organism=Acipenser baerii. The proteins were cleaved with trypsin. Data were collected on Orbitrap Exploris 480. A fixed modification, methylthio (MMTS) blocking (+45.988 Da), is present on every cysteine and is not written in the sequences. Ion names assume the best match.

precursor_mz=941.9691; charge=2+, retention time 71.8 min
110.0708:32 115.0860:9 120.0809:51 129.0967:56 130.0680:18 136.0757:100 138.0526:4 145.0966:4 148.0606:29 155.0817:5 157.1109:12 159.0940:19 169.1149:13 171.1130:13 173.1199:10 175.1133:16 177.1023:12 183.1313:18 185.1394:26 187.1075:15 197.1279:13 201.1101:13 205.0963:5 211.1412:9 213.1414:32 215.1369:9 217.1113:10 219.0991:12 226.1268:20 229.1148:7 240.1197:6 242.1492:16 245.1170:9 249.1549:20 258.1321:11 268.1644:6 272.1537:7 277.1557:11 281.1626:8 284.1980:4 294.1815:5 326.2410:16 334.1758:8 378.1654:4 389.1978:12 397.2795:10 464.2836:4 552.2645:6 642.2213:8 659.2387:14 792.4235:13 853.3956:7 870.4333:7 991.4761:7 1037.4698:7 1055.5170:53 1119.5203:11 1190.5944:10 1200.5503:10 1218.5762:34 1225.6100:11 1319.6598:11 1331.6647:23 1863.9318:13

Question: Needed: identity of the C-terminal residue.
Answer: E, that is, glutamate.

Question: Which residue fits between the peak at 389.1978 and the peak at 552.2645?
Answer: The separation is 163.0667, consistent with tyrosine (Y) at residue mass 163.0633.

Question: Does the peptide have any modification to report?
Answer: Yes, modified as follows: oxidation on M8.

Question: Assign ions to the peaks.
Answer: {"y1": 148.06, "y2": 219.10, "y4": 389.20, "y5": 552.26, "b3": 326.24, "b4": 397.28, "b8": 870.43, "b10": 1055.52, "b11": 1218.58, "b12": 1331.66, "b8-NH3": 853.40, "b11-H2O": 1200.55, "int(LGA)": 242.15, "int(VLA)": 284.20, "int(YLG)": 334.18, "int(PDNM[+15.9949]NA)": 659.24, "imm. Y": 136.08}

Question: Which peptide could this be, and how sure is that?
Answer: LVLAPDNM[+15.9949]NAYLYLGAE (confidence 90%) / LVLAP[+15.9949]DNMNAYLYLGAE (confidence 5%)

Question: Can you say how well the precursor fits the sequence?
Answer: The deviation from the calculated m/z of 941.9664 is +2.9 ppm.

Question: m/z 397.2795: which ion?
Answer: m/z 397.2795 is b4: the first 4 residues (LVLA), charge 1+.